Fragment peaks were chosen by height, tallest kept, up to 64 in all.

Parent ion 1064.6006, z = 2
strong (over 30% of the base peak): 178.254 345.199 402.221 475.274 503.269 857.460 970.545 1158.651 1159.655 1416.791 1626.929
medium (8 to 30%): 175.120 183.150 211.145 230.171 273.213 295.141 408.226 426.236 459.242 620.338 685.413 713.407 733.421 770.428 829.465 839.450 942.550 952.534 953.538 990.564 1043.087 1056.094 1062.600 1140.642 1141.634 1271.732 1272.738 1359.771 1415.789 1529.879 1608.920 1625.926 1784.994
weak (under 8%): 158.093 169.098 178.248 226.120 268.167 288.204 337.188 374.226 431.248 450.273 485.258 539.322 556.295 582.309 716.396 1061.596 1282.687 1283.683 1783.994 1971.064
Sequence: (tmt)-DGTPLGSLPAGSIIGTSSLR
Conf.: 0.99
Monoisotopic mass: 2127.1738 Da
Error: +6.0 ppm
Cleavages seen: 14 of 19
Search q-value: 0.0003
Residues the ladder does not order: P4-L5, G11-S12, G15-S18
Fragment ions: 158.093 -> y1-NH3; 169.098 -> internal PA; 175.120 -> y1; 183.150 -> internal PL-CO; 211.145 -> internal PL; 226.120 -> internal PAG; 230.171 -> cleaved tag; 268.167 -> internal PLG; 288.204 -> y2; 345.199 -> b1; 374.226 -> a2; 402.221 -> b2; 426.236 -> internal PAGSI; 475.274 -> a3; 485.258 -> b3-H2O; 503.269 -> b3; 539.322 -> internal PAGSII; 582.309 -> b4-H2O; 620.338 -> y6; 685.413 -> a5; 713.407 -> b5; 716.396 -> y7-NH3; 733.421 -> y7; 770.428 -> b6; 829.465 -> a7; 839.450 -> b7-H2O; 857.460 -> b7; 942.550 -> a8; 952.534 -> b8-H2O; 953.538 -> b8-H2O isotope; 970.545 -> b8; 990.564 -> y10; 1056.094 -> p-NH3 2+; 1061.596 -> y11; 1140.642 -> y12-H2O; 1141.634 -> y12-NH3; 1158.651 -> y12; 1159.655 -> y12 isotope; 1271.732 -> y13; 1272.738 -> y13 isotope; 1282.687 -> b12; 1283.683 -> b12 isotope; 1415.789 -> y15; 1625.926 -> y17; 1783.994 -> y19

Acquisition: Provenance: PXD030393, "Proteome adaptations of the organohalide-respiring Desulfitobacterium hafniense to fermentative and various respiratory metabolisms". Sample from Desulfitobacterium hafniense DCB-2. Digestion protease: trypsin. Spectra from Orbitrap Fusion Lumos, fragmentation method HCD.